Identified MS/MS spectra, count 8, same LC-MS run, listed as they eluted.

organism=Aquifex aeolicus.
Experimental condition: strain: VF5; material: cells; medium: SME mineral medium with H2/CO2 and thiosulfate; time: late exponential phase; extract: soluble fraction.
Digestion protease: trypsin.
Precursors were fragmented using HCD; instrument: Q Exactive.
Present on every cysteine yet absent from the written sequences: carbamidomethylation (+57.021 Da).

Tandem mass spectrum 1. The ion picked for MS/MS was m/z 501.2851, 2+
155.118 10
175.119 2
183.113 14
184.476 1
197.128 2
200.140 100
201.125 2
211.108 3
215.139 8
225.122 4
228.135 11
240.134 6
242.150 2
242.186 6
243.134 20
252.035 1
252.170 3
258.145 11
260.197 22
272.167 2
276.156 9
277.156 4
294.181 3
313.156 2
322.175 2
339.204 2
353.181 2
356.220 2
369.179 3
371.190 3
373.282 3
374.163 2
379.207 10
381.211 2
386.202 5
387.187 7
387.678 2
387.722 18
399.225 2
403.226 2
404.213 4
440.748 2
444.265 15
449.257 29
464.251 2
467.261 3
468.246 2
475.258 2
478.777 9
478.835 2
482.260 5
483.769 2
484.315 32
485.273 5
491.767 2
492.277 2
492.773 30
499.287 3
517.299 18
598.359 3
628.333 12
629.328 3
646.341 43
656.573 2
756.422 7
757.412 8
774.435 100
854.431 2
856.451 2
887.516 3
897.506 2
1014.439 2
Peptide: NIKELQEK
Assignment confidence: very strong
Ions assigned:
200.14 a2
211.11 b2-NH3
215.14 EL-CO internal
225.12 EL-H2O internal
228.14 b2
242.15 LQ internal
242.19 IK internal
243.13 EL internal
258.15 y2-H2O
276.16 y2
339.20 b3-NH3
353.18 ELQ-H2O internal
371.19 ELQ internal
379.21 y6-NH3++
386.20 y3-H2O
387.19 y3-NH3
387.72 y6++
404.21 y3
444.27 y7++
467.26 b4-H2O
468.25 b4-NH3
484.32 IKEL internal
485.27 b4
492.28 prec-H2O++
492.77 prec-NH3++
499.29 y4-H2O
517.30 y4
598.36 b5
628.33 y5-H2O
646.34 y5
756.42 y6-H2O
757.41 y6-NH3
774.44 y6
887.52 y7

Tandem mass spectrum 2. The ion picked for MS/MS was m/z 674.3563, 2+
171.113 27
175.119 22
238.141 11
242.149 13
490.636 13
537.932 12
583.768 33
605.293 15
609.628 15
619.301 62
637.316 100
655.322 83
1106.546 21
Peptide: VAASGANVM[Oxidation]EVKR
Assignment confidence: strong
Ions assigned:
171.11 b2
175.12 y1
242.15 b3
1106.55 y10

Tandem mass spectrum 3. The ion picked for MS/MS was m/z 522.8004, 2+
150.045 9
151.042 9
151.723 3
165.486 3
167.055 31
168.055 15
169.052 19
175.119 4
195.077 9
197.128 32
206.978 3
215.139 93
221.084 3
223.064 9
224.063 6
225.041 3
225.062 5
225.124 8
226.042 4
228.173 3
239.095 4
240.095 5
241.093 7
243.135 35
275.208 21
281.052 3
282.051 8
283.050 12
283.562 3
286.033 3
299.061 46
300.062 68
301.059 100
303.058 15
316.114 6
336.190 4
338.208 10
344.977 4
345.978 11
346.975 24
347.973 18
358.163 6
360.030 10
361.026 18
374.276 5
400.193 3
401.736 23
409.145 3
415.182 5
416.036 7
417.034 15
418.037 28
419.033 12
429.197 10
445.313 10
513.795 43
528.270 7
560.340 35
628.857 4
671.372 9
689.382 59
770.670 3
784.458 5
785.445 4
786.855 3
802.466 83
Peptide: EILEDAVKK
Assignment confidence: very strong
Ions assigned:
215.14 a2
225.12 b2-H2O
228.17 VK internal
243.14 b2
275.21 y2
316.11 EDA internal
336.19 y6-H2O++
338.21 b3-H2O
358.16 LED internal
374.28 y3
401.74 y7++
415.18 EDAV internal
429.20 LEDA internal
445.31 y4
513.80 prec-H2O++
560.34 y5
671.37 y6-H2O
689.38 y6
784.46 y7-H2O
785.45 y7-NH3
802.47 y7

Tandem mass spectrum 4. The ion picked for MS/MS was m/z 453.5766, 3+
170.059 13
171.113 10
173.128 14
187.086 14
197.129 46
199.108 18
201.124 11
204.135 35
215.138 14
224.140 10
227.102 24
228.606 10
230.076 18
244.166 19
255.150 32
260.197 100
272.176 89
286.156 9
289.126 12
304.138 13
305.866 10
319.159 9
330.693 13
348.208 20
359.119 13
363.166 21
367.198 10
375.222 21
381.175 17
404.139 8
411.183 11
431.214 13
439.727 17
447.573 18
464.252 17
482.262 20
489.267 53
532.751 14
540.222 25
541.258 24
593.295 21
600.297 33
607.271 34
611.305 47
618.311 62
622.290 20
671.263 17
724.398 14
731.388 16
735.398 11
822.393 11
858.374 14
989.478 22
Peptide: QIKEELENDLK
Assignment confidence: very strong
Ions assigned:
224.14 b2-H2O
260.20 y2
359.12 END internal
375.22 y3
447.57 prec-H2O+++
482.26 b4-NH3
489.27 y4
541.26 b9-H2O++
600.30 y5-H2O
611.31 b5-NH3
618.31 y5
724.40 b6-NH3
731.39 y6
989.48 y8

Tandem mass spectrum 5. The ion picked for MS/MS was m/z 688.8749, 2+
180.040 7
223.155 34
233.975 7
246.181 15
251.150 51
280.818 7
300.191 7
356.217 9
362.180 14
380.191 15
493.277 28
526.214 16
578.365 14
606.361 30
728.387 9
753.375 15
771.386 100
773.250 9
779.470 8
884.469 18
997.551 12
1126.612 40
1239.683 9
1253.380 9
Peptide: HLEILPPSEDVK
Assignment confidence: very strong
Ions assigned:
223.16 a2
246.18 y2
251.15 b2
356.22 LEI internal
362.18 b3-H2O
380.19 b3
493.28 b4
526.21 PPSED internal
578.37 a5
606.36 b5
753.38 y7-H2O
771.39 y7
884.47 y8
997.55 y9
1126.61 y10
1239.68 y11

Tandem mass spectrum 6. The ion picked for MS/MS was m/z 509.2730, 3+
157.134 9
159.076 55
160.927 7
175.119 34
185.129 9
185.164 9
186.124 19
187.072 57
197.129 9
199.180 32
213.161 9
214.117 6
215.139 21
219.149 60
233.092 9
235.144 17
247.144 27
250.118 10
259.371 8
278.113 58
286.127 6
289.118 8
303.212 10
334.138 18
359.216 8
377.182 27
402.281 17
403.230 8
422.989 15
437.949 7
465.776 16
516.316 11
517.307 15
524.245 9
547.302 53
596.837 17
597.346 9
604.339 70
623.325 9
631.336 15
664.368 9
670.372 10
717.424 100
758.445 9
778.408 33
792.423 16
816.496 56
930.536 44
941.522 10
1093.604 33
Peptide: GEFVYNVLSDVKR
Assignment confidence: very strong
Ions assigned:
159.08 a2
175.12 y1
185.16 VL-CO internal
186.12 NV-CO internal
187.07 b2
213.16 VL internal
214.12 NV internal
219.15 FV-CO internal
247.14 FV internal
250.12 YN-CO internal
278.11 YN internal
303.21 y2
334.14 b3
359.22 y6++
377.18 VYN internal
402.28 y3
465.78 y8++
517.31 y4
547.30 y9++
596.84 y10++
604.34 y5
670.37 y11++
717.42 y6
816.50 y7
930.54 y8
1093.60 y9

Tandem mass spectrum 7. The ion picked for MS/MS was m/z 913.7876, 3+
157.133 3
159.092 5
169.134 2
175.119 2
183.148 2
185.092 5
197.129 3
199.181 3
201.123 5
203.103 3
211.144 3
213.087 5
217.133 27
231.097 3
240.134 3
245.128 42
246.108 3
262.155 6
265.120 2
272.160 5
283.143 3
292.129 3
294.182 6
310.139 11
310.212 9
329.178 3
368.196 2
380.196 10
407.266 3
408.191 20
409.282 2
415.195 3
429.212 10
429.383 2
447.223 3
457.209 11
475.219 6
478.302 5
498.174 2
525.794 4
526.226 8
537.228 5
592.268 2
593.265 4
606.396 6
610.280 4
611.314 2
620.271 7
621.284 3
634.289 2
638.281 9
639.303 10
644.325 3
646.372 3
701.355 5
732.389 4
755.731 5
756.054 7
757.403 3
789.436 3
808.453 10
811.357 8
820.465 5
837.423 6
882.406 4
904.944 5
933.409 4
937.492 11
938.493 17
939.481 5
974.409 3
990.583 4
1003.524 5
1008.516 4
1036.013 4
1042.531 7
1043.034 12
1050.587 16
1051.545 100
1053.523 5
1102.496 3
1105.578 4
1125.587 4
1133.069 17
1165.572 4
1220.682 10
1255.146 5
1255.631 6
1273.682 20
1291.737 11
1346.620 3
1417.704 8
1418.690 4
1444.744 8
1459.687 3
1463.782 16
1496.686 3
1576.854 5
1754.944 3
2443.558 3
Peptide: ETPFYPEGGGQIGDAGIIESDKALFK
Assignment confidence: very strong
Ions assigned:
203.10 a2
213.09 b2-H2O
217.13 PF-CO internal
231.10 b2
245.13 PF internal
294.18 y2
310.14 b3-H2O
407.27 y3
408.19 PFY internal
447.22 a4
457.21 b4-H2O
475.22 b4
478.30 y4
525.79 y9++
526.23 PEGGGQ internal
606.40 y5
620.27 b5-H2O
634.29 PFYPE internal
638.28 b5
646.37 y12++
732.39 y14++
808.45 y7
937.49 y8
938.49 y19++
1042.53 y21-H2O++
1043.03 y21-NH3++
1050.59 y9
1051.55 y21++
1133.07 y22++
1220.68 y11
1255.15 y24++
1291.74 y12
1463.78 y14
1576.85 y15

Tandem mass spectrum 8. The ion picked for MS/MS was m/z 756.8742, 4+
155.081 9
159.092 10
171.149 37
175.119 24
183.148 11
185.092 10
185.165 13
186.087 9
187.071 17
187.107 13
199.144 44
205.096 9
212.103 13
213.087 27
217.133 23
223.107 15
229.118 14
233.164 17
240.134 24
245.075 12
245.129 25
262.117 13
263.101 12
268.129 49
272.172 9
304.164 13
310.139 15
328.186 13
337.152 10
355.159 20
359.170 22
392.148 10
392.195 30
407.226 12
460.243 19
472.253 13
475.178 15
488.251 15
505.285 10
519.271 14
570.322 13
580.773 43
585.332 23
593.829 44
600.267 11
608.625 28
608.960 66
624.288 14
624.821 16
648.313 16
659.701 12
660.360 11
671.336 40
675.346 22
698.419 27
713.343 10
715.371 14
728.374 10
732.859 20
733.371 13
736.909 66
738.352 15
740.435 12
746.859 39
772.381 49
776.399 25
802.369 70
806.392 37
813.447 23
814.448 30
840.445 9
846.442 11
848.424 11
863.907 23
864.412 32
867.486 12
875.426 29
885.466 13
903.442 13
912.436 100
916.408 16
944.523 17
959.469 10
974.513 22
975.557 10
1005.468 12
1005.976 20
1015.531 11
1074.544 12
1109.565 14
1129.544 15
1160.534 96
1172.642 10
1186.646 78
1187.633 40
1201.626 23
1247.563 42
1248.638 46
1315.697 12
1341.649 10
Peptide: AKGVDVIGFGAGEPDFDTPDFIKEACIR
Assignment confidence: very strong
Ions assigned:
175.12 y1
186.09 GAG internal
240.13 b3-NH3
262.12 GFG internal
328.19 DVI internal
355.16 AGEP internal
475.18 PDFD internal
519.27 y4
570.32 b6
608.63 y15+++
624.82 y10++
648.31 y5
675.35 y11++
713.34 y19+++
732.86 y12++
740.44 b8
772.38 b16-NH3++
776.40 y6
806.39 y13++
863.91 y14++
864.41 y14++ 13C
903.44 y15-H2O++
912.44 y15++
944.52 b10
1005.47 y17++
1005.98 y17++ 13C
1201.63 b13
1248.64 y10